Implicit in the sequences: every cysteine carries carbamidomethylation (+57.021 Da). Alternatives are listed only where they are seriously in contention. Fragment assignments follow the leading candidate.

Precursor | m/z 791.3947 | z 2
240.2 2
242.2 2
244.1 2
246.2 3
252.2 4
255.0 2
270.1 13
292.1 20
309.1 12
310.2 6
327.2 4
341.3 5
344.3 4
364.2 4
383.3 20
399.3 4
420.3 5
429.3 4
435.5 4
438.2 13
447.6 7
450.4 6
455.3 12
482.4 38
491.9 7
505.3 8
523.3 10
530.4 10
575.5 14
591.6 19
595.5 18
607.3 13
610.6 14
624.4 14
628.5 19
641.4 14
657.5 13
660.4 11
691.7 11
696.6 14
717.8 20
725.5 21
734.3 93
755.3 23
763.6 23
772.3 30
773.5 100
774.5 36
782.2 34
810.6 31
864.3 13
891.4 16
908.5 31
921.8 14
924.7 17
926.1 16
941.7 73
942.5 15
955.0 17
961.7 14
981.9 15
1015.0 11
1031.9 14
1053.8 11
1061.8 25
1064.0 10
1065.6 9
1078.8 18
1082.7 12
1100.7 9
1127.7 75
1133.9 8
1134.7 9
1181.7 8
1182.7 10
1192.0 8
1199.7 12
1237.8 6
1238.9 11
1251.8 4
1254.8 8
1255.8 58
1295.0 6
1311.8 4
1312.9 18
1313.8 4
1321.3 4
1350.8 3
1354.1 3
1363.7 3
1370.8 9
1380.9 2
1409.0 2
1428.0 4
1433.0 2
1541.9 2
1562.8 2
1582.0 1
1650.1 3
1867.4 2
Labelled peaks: 270.1 [y2]; 383.3 [y3]; 482.4 [y4]; 595.5 [y5]; 696.6 [y6]; 810.6 [y7]; 941.7 [y8]; 1127.7 [y9]; 1255.8 [y10]; 628.5 [y10++]; 1370.8 [y11]; 734.3 [y12++]; 327.2 [b3]; 455.3 [b4]; 641.4 [b5]; 772.3 [b6]; 1100.7 [b9]; 1199.7 [b10]; 252.2 [y2-H2O]; 1237.8 [y10-H2O]; 725.5 [y12-H2O++]; 309.1 [b3-H2O]; 438.2 [b4-NH3]; 624.4 [b5-NH3]; 755.3 [b6-NH3]; 1181.7 [b10-H2O]; 1182.7 [b10-NH3]; 782.2 [p-H2O++]
Candidate peptides:
- NPDQWMNTIVIDK(+8.01): 99%
PTMs: a heavy SILAC label on K13 | Molecular formula: C63[13C]6H108N16[15N]2O22S | Cleavages seen: 11 of 12 | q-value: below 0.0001 | Order not fixed by the main ion series: D12-K13

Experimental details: The analysed material came from Staphylococcus aureus subsp. aureus str. Newman. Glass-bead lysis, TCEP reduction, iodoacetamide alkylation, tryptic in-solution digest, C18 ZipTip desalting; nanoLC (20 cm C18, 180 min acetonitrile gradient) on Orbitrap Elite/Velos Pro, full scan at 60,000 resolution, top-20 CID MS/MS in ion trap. Experimental condition: strain: Newman; material: cells; medium: chemically defined medium without methionine; treatment: methionine addition after methionine deprivation; dose: 10 mM methionine. The peptides come from proteins digested with trypsin. Expect fragment mass errors of up to 0.5 m/z.